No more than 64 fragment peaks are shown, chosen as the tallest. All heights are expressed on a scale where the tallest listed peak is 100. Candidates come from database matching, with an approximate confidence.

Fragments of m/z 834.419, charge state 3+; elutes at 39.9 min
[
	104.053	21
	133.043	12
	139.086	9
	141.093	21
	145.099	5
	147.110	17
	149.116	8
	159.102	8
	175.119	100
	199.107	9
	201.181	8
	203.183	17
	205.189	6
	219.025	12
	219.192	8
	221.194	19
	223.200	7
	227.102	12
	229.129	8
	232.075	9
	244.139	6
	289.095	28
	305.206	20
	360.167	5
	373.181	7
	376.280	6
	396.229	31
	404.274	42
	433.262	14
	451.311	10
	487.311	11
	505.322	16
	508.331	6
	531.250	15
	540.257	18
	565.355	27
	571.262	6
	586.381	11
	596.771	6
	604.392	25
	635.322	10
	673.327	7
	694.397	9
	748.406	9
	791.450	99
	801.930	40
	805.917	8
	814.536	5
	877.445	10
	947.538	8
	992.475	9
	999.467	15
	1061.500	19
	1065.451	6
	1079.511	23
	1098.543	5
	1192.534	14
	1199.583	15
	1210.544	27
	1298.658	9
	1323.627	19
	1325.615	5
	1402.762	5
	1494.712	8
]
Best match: (itraq8)-QSDIEDSMIC(cam)AGVPEGGK(itraq8) (confidence 0.99)
Monoisotopic mass: 2500.2399 Da | Matched intensity: 40% | Backbone bonds with an ion: 14 of 17 | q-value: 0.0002 | Termini: one end was not made by the enzyme
Assignments:
[
	104.053	21 imm M
	133.043	12 imm C(cam)
	139.086	9 unassigned
	141.093	21 unassigned
	145.099	5 unassigned
	147.110	17 unassigned
	149.116	8 unassigned
	159.102	8 unassigned
	175.119	100 unassigned
	199.107	9 unassigned
	201.181	8 unassigned
	203.183	17 unassigned
	205.189	6 unassigned
	219.025	12 unassigned
	219.192	8 unassigned
	221.194	19 unassigned
	223.200	7 unassigned
	227.102	12 unassigned
	229.129	8 unassigned
	232.075	9 unassigned
	244.139	6 unassigned
	289.095	28 int. C(cam)AG
	305.206	20 unassigned
	360.167	5 unassigned
	373.181	7 unassigned
	376.280	6 unassigned
	396.229	31 y5²⁺
	404.274	42 unassigned
	433.262	14 b1
	451.311	10 y1
	487.311	11 unassigned
	505.322	16 unassigned
	508.331	6 y2
	531.250	15 unassigned
	540.257	18 unassigned
	565.355	27 y3
	571.262	6 unassigned
	586.381	11 unassigned
	596.771	6 unassigned
	604.392	25 unassigned
	635.322	10 b3
	673.327	7 unassigned
	694.397	9 y4
	748.406	9 b4
	791.450	99 y5
	801.930	40 unassigned
	805.917	8 unassigned
	814.536	5 unassigned
	877.445	10 b5
	947.538	8 y7
	992.475	9 b6
	999.467	15 unassigned
	1061.500	19 b7-H2O
	1065.451	6 unassigned
	1079.511	23 b7
	1098.543	5 unassigned
	1192.534	14 b8-H2O
	1199.583	15 unassigned
	1210.544	27 b8
	1298.658	9 unassigned
	1323.627	19 b9
	1325.615	5 unassigned
	1402.762	5 unassigned
	1494.712	8 unassigned
]

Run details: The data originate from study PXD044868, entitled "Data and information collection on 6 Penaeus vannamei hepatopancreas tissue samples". Species: Penaeus vannamei. Experimental condition: material: hepatopancreas; treatment: white spot syndrome virus infection; time: 12 h post infection. Digest: trypsin. Mass spectrometer used: Q Exactive HF.